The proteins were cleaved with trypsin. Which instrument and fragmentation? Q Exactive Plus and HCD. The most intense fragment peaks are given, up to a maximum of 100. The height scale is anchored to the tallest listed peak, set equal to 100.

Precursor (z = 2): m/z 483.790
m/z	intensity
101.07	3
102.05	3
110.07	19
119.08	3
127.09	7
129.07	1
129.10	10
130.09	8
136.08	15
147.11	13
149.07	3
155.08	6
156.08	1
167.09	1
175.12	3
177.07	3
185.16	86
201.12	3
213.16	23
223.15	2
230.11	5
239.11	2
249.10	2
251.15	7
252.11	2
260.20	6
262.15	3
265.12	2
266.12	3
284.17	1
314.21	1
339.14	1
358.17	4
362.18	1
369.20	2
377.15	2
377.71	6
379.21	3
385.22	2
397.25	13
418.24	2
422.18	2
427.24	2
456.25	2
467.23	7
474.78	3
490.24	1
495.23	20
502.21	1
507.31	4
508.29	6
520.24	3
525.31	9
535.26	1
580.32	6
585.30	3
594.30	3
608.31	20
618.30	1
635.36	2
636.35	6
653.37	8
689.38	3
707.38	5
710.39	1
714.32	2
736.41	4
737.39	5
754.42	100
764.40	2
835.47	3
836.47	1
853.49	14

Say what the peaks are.
147.11: y1 | 260.20: y2 | 397.25: y3 | 525.31: y4 | 653.37: y5 | 754.42: y6 | 377.71: y6 2+ | 853.49: y7 | 427.24: y7 2+ | 213.16: b2 | 314.21: b3 | 707.38: b6 | 129.10: y1-H2O | 130.09: y1-NH3 | 508.29: y4-NH3 | 636.35: y5-NH3 | 737.39: y6-NH3 | 369.20: y6-NH3 2+ | 835.47: y7-H2O | 836.47: y7-NH3 | 418.24: y7-H2O 2+ | 689.38: b6-H2O | 185.16: a2 | 474.78: prec-H2O 2+ | 201.12: int. VT | 223.15: int. HI-CO | 230.11: int. TQ | 251.15: int. HI | 266.12: int. QH | 358.17: int. TQQ | 379.21: int. QHI | 495.23: int. TQQH | 101.07: imm Q | 110.07: imm H

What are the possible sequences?
LVTQQHIK
Confidence: 99%
Alternative assignments: none in contention

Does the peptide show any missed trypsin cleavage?
No missed sites.